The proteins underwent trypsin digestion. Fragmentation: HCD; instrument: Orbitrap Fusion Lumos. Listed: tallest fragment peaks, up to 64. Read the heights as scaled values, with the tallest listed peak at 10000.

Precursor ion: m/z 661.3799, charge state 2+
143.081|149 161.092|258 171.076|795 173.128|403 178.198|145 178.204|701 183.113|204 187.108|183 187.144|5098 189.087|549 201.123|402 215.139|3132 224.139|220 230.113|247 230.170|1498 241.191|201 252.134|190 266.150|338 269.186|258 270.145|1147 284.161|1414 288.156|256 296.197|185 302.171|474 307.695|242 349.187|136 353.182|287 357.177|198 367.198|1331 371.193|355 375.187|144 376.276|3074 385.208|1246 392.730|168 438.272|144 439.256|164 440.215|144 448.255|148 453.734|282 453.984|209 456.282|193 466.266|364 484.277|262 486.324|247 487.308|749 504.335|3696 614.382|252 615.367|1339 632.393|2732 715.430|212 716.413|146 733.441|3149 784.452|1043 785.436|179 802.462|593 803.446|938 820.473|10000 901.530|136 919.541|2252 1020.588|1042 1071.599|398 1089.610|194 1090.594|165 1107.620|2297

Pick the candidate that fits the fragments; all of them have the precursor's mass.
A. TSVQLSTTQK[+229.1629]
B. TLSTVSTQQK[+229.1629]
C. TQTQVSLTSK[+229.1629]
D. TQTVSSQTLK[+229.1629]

The answer is B, TLSTVSTQQK[+229.1629].

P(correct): 0.99
Fragment matches:
internal ST-CO 161.09
internal ST-H2O 171.08
internal LS-CO 173.13
internal LS-H2O 183.11
internal VS 187.11
a2+ 187.14
internal ST 189.09
internal LS 201.12
b2+ 215.14
internal TQ 230.11
whole tag 230.17
internal STV-H2O 270.15
b3-H2O+ 284.16
internal STV 288.16
b3+ 302.17
internal STVS 375.19
y1+ 376.28
b4-H2O+ 385.21
b5-H2O+ 484.28
y2-H2O+ 486.32
y2-NH3+ 487.31
y2+ 504.34
y3-H2O+ 614.38
y3-NH3+ 615.37
y3+ 632.39
y4-H2O+ 715.43
y4-NH3+ 716.41
y4+ 733.44
y5-H2O+ 802.46
y5-NH3+ 803.45
y5+ 820.47
y6-H2O+ 901.53
y6+ 919.54
y7+ 1020.59
y8-H2O+ 1089.61
y8-NH3+ 1090.59
y8+ 1107.62